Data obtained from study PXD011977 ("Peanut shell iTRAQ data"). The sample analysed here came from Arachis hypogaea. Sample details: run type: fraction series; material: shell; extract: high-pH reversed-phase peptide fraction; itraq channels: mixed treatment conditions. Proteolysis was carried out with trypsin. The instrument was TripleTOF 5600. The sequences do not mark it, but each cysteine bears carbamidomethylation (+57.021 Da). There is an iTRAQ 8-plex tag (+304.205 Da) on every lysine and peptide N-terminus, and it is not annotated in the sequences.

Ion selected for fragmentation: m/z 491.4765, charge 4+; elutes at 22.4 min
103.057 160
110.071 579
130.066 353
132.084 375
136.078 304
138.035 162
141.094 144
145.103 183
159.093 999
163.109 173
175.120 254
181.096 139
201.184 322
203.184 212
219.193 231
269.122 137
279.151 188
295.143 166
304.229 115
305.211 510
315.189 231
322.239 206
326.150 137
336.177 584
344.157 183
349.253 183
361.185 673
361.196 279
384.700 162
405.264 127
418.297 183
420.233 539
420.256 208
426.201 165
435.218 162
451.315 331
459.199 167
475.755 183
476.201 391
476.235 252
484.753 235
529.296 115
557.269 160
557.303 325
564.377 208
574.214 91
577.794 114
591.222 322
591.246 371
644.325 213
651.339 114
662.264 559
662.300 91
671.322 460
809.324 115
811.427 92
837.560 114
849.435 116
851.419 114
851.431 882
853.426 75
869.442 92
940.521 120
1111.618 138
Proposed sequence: DHNPTVWFADN[Deamidated]GER
Conf.: 99%
Molecular formula: C79[13C]7H123N24[15N]O28 | Mass error: -20.6 ppm | Backbone bonds with an ion: 12 of 13 | Taxon: Arachis hypogaea
Peak labels: 110.071 -> Imm-H, 159.093 -> Imm-W, 175.120 -> y1, 181.096 -> y3++, 279.151 -> b2++, 305.211 -> intact tag, 336.177 -> b3++, 344.157 -> y3-NH3, 361.185 -> y3, 384.700 -> b4++, 420.233 -> b1, 435.218 -> b5++, 475.755 -> b6-H2O++, 476.201 -> y4, 484.753 -> b6++, 529.296 -> a2, 557.303 -> b2, 574.214 -> y5-NH3, 577.794 -> b7++, 591.246 -> y5, 651.339 -> b8++, 662.264 -> y6, 851.431 -> b5-H2O, 869.442 -> b5